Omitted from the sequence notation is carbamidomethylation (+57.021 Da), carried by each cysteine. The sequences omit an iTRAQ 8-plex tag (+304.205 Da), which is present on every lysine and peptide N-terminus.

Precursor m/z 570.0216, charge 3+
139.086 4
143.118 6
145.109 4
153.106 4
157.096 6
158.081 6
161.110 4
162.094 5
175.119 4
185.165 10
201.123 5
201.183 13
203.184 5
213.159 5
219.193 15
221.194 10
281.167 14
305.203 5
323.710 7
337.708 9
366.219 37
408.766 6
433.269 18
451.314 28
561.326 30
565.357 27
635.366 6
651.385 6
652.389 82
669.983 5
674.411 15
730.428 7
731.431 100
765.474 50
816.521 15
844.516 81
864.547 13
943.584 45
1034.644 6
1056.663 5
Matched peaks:
451.31 y1 +K
565.36 y2 +N
652.39 y3 +S
765.47 y4 +I
864.55 y5 +V
1034.64 y7 +GI
433.27 b1 +Q
561.33 b2 +Q
674.41 b3 +I
731.43 b4 +G
844.52 b5 +I
943.58 b6 +V
1056.66 b7 +I
635.37 y3-NH3
816.52 a5
185.17 int IV-CO
201.12 int IS
213.16 int IV
Candidate sequences:
1. QQIGIVISNK: 0.99
Chemical formula: C62[13C]14H134N20[15N]2O21
Calculated mass: 1707.0504 Da
Precursor error: -4.4 ppm
Measured neutral mass: 1707.043 Da

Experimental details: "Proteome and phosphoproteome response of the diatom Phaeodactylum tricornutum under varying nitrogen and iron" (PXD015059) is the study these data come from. The material is from Phaeodactylum tricornutum. Recorded for this sample: material: cells; fraction: fraction 4. Instrument | LTQ Orbitrap Velos.